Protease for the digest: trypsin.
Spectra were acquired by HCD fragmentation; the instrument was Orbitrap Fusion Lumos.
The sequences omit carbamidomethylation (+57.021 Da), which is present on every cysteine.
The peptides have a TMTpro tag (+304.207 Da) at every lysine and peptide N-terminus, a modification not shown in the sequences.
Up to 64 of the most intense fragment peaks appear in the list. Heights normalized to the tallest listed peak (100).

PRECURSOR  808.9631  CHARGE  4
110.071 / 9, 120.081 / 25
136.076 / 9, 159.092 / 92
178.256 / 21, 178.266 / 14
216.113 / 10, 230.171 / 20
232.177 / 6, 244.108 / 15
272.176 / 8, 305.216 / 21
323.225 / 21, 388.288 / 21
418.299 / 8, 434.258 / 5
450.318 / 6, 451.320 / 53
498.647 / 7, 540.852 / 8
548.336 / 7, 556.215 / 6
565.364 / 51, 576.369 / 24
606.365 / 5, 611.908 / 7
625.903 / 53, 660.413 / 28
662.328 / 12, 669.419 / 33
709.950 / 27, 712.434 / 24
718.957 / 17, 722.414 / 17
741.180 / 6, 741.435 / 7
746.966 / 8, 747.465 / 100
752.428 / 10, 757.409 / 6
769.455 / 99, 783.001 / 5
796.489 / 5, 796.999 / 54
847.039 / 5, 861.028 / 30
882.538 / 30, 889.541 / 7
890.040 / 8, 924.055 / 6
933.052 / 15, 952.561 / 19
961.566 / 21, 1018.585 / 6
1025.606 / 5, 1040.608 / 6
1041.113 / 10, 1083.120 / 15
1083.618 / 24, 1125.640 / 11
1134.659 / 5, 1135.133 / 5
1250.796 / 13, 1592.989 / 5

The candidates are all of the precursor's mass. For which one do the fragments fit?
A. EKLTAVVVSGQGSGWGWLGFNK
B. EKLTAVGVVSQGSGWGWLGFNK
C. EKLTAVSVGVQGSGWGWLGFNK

C, namely EKLTAVSVGVQGSGWGWLGFNK.

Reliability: almost certain
Identified fragments: 120.081 immonium F, 159.092 immonium W, 216.113 internal-GW-CO, 244.108 internal-GW, 305.216 tag ion, 434.258 b1, 451.320 y1, 540.852 b4 2+, 548.336 y2-NH3, 565.364 y2, 576.369 b5 2+, 625.903 b6 2+, 660.413 b7-H2O 2+, 669.419 b7 2+, 709.950 b8-H2O 2+, 712.434 y3, 718.957 b8 2+, 747.465 b9 2+, 752.428 y4-NH3, 769.455 y4, 796.999 b10 2+, 861.028 b11 2+, 882.538 y5, 889.541 b12 2+, 890.040 b12 2+ M+1, 924.055 b13-H2O 2+, 933.052 b13 2+, 952.561 b14-H2O 2+, 961.566 b14 2+, 1083.120 b16 2+, 1083.618 b16 2+ M+1, 1125.640 y7, 1250.796 b6, 1592.989 b10